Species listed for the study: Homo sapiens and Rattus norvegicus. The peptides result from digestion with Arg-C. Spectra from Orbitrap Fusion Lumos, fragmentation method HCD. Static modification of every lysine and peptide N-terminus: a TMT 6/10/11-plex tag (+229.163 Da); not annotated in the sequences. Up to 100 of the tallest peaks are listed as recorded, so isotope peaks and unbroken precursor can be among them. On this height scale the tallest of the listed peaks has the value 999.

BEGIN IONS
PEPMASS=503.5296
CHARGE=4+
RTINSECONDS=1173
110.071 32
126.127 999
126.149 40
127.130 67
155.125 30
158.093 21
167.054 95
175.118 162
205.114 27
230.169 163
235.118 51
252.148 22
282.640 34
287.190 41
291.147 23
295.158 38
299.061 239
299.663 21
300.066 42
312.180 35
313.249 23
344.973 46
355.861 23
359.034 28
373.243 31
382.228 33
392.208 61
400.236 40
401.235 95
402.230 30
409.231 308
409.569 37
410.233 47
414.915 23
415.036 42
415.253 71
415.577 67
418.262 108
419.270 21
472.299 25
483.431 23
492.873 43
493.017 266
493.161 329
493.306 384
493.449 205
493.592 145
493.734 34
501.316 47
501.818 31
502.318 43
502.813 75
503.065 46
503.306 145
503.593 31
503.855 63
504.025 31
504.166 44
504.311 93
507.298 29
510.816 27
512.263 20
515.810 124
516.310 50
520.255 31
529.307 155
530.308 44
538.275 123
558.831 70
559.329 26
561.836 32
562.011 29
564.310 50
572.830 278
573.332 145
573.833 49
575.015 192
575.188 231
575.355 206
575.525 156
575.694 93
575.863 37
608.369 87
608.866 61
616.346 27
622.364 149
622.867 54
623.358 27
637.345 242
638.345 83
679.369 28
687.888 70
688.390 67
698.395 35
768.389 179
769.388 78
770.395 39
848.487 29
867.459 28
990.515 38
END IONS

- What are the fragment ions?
  m/z 175.118: y1 +R
m/z 312.180: y2 +H
m/z 409.231: y3 +P
m/z 538.275: y4 +E
m/z 637.345: y5 +V
m/z 768.389: y6 +M
m/z 867.459: y7 +V
m/z 698.395: y10++ +GKN
m/z 287.190: b1 +G
m/z 401.235: b2 +N
m/z 515.810: b6++
m/z 572.830: b7++ +N
m/z 622.364: b8++ +V
m/z 687.888: b9++ +M
m/z 158.093: y1-NH3
m/z 295.158: y2-NH3
m/z 392.208: y3-NH3
m/z 520.255: y4-H2O
m/z 512.263: b3-NH3
m/z 507.298: b6-NH3++
m/z 564.310: b7-NH3++
m/z 679.369: b9-NH3++
m/z 373.243: a2
m/z 502.318: int SGK
m/z 110.071: imm(H)
m/z 230.169: whole tag
m/z 126.127: reporter ion
m/z 127.130: reporter ion
m/z 410.233: y3 isotope
m/z 516.310: b6++ isotope
m/z 573.332: b7++ isotope
m/z 573.833: b7++ 2nd isotope
m/z 622.867: b8++ isotope
m/z 638.345: y5 isotope
m/z 688.390: b9++ isotope
m/z 769.388: y6 isotope
m/z 770.395: y6 2nd isotope

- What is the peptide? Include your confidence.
  GNQSGKNVMVEPHR
How sure: 99%
Competing matches: none